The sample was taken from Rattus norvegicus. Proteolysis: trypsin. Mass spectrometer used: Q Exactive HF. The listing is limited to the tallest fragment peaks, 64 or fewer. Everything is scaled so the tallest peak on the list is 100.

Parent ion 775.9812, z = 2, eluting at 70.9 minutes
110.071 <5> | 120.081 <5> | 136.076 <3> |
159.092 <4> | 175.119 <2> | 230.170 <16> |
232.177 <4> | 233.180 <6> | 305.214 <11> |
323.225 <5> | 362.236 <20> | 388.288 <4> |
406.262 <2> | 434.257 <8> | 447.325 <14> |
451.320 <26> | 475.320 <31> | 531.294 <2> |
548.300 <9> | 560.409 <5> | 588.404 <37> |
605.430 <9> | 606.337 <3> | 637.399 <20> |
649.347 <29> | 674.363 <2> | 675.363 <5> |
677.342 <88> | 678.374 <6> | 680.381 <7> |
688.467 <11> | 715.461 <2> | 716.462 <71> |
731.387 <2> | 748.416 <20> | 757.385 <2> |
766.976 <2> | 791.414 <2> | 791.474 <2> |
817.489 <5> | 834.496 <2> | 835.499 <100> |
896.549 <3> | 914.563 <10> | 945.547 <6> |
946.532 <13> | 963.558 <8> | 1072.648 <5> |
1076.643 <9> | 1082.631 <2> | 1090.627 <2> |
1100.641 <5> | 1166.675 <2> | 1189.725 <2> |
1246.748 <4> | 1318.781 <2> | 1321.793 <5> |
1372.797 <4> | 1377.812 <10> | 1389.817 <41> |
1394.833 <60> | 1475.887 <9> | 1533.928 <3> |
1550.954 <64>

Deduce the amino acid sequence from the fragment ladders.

Neutral mass 1549.948 Da (precursor m/z 775.9812, 2+).

Here is the y series, read from the C-terminus and starting from water plus a proton (19.018):
y1 451.320: +432.302 = K(+304.21)
y2 637.399: +186.079 = W
y4 835.499: +198.100 = possibly P + T
y5 963.558: +128.059 = Q
y6 1076.643: +113.085 = L/I
y7 1189.725: +113.082 = L/I
Mass difference, last y ion to MH+: 361.23 = G with the terminal +304.21

b series, N-terminal end first, starting from the mass of a proton (1.007):
b1 362.236: +361.229 = G with the terminal +304.21
b2 475.320: +113.084 = L/I
b3 588.404: +113.084 = L/I
b4 716.462: +128.058 = Q
b6 914.563: +198.101 = possibly P + T
b7 1100.641: +186.078 = W
Whole peptide (MH+, less water) minus the last b ion: 432.30 = K(+304.21)

The steps fix [TMTpro]-GLLQ<198.101>WK[TMTpro], where a mass stands for residues that they leave open. Any L could be I.

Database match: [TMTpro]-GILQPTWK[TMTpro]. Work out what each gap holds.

198.101: PT, 198.100 by calculation
Whole peptide: calculated 1549.948 Da, measured 1549.948.

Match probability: 99%
Annotated peaks:
- y4, 835.499
- b4, 716.462
- precursor, 1550.954
- b3, 588.404
- b2, 475.320
- y1, 451.320
- b1, 362.236
- y2, 637.399
- a2, 447.325
- y5-NH3, 946.532
- a4, 688.467
- tag ion, 305.214
- b6, 914.563
- y6, 1076.643
- y5, 963.558
- y5-H2O, 945.547
- y4-H2O, 817.489
- a7, 1072.648
- b7, 1100.641
- a3, 560.409
- Imm-W, 159.092
- b6-H2O, 896.549
- y7, 1189.725
- b7-H2O, 1082.631
- precursor-H2O++, 766.976